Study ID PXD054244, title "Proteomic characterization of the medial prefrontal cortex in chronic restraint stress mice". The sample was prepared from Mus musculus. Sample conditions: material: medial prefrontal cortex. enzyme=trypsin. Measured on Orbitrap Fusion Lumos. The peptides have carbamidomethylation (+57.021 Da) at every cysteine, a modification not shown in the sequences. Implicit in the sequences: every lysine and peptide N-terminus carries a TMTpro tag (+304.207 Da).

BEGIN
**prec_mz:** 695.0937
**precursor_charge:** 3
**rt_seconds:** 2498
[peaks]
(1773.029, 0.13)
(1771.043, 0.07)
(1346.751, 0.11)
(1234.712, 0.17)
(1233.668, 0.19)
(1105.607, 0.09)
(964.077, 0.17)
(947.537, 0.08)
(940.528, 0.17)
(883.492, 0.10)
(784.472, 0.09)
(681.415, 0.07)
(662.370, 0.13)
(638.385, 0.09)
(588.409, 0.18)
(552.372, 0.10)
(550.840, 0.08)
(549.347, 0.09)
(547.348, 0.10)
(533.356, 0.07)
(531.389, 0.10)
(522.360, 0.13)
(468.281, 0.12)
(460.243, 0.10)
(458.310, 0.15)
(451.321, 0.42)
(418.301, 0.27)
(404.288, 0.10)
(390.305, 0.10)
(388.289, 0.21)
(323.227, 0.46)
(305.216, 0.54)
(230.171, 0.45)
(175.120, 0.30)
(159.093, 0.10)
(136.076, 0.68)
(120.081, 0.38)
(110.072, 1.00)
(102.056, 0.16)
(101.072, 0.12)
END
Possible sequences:
1. KLQSAIGFNIVER (confidence 99%)
Modified residues: only the fixed ones
Chemical formula: C82[13C]14H161N21[15N]4O25
Monoisotopic mass: 2082.2447 Da
Explained intensity: 25%
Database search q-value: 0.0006
Organism: Mus musculus
Observed mass: 2082.259 Da
Order taken from the database: I6-E12
Marked peaks: 305.216 is tag ion, 120.081 is Imm-F, 175.120 is y1, 1233.668 is y11, 102.056 is Imm-E, 101.072 is Imm-Q, 1346.751 is y12, 1105.607 is y10, 947.537 is y8, 533.356 is b4 2+